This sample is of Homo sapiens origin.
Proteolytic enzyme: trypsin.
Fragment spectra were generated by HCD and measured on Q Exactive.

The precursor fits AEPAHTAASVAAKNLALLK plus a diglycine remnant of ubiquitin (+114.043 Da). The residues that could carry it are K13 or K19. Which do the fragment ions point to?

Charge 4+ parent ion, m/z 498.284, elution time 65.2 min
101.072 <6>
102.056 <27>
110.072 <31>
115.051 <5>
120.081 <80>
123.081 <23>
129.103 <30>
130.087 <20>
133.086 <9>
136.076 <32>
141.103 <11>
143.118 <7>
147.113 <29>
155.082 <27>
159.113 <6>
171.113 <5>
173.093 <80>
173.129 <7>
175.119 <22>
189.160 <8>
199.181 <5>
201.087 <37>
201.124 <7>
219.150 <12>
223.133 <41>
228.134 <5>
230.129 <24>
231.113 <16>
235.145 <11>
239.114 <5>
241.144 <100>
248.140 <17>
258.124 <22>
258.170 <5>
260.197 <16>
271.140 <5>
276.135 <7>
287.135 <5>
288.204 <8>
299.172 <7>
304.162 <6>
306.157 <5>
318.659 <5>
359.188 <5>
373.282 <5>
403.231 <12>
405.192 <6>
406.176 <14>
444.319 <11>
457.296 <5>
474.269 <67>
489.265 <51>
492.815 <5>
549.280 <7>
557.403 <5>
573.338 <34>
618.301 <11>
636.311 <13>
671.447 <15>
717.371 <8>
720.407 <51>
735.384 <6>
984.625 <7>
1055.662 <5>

Ion evidence (y1 at 147.113, y2 at 260.197 and y4 at 444.319) fits K13, not K19. The modified site is K13, giving AEPAHTAASVAAK[GG]NLALLK.

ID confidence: 99%
Ion assignments:
102.056  immonium E
110.072  immonium H
129.103  y1-H2O
130.087  y1-NH3
147.113  y1
173.093  a2
201.087  b2
260.197  y2
299.172  internal-NLA
306.157  internal-PAH
373.282  y3
444.319  y4
457.296  y7++
492.815  y8++
549.280  internal-PAHTAA
557.403  y5
671.447  y6
984.625  y8
1055.662  y9
Probable second peptide in the scan: QFFVAVER, 2+, precursor 498.27. Ions: y1 175.119, b2 276.135, y2 304.162, y3 403.231, y4 474.269, y5 573.338, y6 720.407